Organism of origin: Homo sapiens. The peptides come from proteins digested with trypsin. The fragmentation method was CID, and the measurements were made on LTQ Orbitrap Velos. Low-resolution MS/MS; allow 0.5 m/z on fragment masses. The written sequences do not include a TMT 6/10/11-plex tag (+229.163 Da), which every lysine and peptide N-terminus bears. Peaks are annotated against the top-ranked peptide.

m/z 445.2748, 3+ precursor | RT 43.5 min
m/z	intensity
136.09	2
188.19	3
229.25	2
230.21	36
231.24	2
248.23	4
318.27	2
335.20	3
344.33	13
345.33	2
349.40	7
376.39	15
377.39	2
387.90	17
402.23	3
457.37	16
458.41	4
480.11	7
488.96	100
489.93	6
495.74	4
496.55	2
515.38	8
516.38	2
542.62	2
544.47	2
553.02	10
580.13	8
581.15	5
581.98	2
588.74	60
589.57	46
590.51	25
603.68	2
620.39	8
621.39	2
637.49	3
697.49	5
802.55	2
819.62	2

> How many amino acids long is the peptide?
Residues: 8.

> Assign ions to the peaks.
m/z 376.39: y1
m/z 495.74: y7^2+
m/z 344.33: b1
m/z 457.37: b2
m/z 544.47: b3
m/z 387.90: b5^2+
m/z 480.11: b7^2+
m/z 377.39: y1 isotope
m/z 458.41: b2 isotope

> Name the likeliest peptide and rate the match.
NLSTEALK [90%]; alternatively LFM[+15.9949]HALK [10%]
The evidence is split between these peptides.

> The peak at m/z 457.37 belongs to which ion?
You are looking at b2 at m/z 457.37, which corresponds to the first 2 residues (NL), charge 1+.

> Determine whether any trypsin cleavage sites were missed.
No missed sites.

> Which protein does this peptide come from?
Bridge-like lipid transfer protein family member 2 (BLTP2, Q14667), residues 1482 to 1489.